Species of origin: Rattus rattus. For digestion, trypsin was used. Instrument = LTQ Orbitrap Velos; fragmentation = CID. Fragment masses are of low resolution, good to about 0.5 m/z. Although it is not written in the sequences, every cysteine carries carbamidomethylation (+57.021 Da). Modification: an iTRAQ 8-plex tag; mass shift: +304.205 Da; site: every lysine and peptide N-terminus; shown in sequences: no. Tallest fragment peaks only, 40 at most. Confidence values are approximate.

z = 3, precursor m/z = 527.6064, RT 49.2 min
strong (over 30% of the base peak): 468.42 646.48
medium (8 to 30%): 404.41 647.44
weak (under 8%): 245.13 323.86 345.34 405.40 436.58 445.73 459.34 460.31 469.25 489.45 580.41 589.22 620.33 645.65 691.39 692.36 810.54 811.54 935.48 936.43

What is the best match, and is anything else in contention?
VIEPM[Oxidation]ACDGLR, almost certain

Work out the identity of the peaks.
ion	m/z
b1	404.41
b1 iso1	405.40
y4	460.31
y8^2+	468.42
y5	620.33
b3	646.48
y6	691.39
y6 iso1	692.36
y8	935.48
y8 iso1	936.43